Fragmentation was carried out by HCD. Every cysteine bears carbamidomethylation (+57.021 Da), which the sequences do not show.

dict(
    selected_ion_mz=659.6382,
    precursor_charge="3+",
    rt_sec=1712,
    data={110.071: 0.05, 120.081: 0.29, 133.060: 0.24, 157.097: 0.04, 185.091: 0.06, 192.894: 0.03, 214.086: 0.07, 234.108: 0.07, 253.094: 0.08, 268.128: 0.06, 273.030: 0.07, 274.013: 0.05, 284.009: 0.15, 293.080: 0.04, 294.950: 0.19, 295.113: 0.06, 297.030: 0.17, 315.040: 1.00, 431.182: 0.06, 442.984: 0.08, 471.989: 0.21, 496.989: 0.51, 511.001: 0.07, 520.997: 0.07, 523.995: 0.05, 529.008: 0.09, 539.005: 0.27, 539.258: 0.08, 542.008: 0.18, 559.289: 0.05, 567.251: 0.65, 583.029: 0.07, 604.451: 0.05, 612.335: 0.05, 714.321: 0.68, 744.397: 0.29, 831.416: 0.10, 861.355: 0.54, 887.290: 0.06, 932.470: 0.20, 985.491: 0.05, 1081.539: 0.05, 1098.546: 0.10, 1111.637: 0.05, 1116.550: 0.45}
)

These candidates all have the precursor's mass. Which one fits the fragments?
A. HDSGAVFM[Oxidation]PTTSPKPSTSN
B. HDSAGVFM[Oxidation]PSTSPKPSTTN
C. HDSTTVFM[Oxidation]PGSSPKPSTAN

Answer: B

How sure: 0.99
Marked peaks:
- 133.060: y1+
- 234.108: y2+
- 831.416: y8+
- 932.470: y9+
- 1116.550: y11+
- 253.094: b2+
- 567.251: b6+
- 714.321: b7+
- 861.355: b8+
- 431.182: b8++
- 1098.546: y11-H2O+
- 539.258: a6+
- 157.097: internal GV
- 185.091: internal PS
- 295.113: internal FM[Oxidation]
- 612.335: internal PKPSTT
- 110.071: imm. H
- 120.081: imm. F